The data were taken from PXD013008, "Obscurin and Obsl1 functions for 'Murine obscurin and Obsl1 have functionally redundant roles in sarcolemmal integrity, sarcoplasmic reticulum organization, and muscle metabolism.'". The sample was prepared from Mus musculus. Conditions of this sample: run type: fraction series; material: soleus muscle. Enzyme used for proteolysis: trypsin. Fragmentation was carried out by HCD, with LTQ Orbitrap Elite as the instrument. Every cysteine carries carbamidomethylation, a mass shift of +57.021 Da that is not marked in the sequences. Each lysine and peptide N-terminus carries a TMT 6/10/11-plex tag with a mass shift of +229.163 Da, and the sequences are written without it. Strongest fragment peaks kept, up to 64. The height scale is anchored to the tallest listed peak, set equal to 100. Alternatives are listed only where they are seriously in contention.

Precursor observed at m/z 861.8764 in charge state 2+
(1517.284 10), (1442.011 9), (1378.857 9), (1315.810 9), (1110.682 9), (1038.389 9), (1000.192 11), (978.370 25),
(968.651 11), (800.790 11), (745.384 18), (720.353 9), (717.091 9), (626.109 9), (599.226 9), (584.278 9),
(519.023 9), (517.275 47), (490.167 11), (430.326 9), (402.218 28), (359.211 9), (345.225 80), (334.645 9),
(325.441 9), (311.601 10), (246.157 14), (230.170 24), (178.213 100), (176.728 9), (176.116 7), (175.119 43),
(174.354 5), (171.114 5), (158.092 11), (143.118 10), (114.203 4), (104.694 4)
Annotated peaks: y1 +R 175.119; y3 +GI 345.225; y5 +GD 517.275; y7 +ID 745.384; b2 +GD 402.218; b7 978.370; y1-NH3 158.092; whole tag 230.170
First choice: GDACDDDIDGDGIR - fairly high, 90%
PTMs: only the fixed ones
Chemical formula: C64[13C]4H108N19[15N]O30S
Calculated monoisotopic mass: 1721.7365 Da
Precursor error: +1.0 ppm
Matched intensity: 44%
Observed mass: 1721.738 Da